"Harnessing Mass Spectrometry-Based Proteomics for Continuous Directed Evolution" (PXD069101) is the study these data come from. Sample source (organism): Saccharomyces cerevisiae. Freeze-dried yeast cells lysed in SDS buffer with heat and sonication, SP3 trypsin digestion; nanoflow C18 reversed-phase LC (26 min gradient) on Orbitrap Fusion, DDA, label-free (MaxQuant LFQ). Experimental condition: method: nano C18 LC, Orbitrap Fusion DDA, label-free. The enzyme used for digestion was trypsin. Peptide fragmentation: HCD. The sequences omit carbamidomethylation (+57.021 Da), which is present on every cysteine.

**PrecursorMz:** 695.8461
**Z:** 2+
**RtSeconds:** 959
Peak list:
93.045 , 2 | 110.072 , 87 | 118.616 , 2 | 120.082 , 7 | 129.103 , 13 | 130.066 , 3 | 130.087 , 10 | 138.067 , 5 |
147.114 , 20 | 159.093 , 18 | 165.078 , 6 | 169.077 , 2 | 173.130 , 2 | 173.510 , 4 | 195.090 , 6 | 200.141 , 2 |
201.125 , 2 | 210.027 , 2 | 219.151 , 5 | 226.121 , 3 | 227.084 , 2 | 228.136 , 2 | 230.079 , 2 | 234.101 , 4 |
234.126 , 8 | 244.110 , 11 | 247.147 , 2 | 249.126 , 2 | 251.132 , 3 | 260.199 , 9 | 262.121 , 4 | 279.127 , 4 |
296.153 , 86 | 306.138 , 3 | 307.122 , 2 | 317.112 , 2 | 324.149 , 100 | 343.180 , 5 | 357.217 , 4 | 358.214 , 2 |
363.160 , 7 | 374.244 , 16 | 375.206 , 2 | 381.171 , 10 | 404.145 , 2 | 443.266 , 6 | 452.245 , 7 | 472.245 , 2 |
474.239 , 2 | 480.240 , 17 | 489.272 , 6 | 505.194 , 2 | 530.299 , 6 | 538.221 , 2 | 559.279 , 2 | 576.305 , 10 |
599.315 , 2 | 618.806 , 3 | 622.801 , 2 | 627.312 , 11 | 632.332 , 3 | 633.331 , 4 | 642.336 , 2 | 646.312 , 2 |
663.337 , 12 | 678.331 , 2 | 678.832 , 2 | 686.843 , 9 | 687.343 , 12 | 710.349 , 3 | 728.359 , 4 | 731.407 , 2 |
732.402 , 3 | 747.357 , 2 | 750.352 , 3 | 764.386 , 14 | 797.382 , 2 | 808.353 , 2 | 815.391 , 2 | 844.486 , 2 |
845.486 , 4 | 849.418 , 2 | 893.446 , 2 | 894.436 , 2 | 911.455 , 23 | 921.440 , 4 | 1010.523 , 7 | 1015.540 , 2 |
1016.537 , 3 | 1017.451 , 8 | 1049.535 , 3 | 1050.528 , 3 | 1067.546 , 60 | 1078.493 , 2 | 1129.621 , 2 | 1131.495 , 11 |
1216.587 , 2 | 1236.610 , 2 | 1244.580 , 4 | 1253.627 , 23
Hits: {"HWGVFTSSDNLK": 0.99}
Precursor error: +7.1 ppm; Share of listed intensity explained: 84%; Bond coverage: 11 of 11; Protein's organism: Saccharomyces cerevisiae; Measured neutral mass: 1389.678 Da; Residues whose order the peaks leave open: none
Annotated peaks: 110.072 -> imm. H, 120.082 -> imm. F, 129.103 -> y_1-18, 130.087 -> y_1-17, 147.114 -> y_1, 159.093 -> imm. W, 200.141 -> internal-NL-28, 219.151 -> internal-VF-28, 228.136 -> internal-NL, 230.079 -> internal-DN, 244.110 -> internal-WG, 247.147 -> internal-VF, 249.126 -> internal-FT, 260.199 -> y_2, 296.153 -> a_2, 306.138 -> b_2-18, 317.112 -> internal-SDN, 324.149 -> b_2, 343.180 -> internal-WGV, 357.217 -> y_3-17, 363.160 -> b_3-18, 374.244 -> y_3, 381.171 -> b_3, 404.145 -> internal-SSDN, 452.245 -> a_4, 472.245 -> y_4-17, 480.240 -> b_4, 489.272 -> y_4, 559.279 -> y_5-17, 576.305 -> y_5, 599.315 -> a_5, 618.806 -> y_11-17(2+), 627.312 -> b_5, 646.312 -> y_6-17, 663.337 -> y_6, 686.843 -> prec-18(2+), 687.343 -> prec-18(2+) iso1, 710.349 -> b_6-18, 728.359 -> b_6, 747.357 -> y_7-17, 764.386 -> y_7, 797.382 -> b_7-18, 815.391 -> b_7, 893.446 -> y_8-18, 894.436 -> y_8-17, 911.455 -> y_8, 1010.523 -> y_9, 1017.451 -> b_9, 1049.535 -> y_10-18, 1050.528 -> y_10-17, 1067.546 -> y_10, 1131.495 -> b_10, 1216.587 -> a_11, 1236.610 -> y_11-17, 1244.580 -> b_11, 1253.627 -> y_11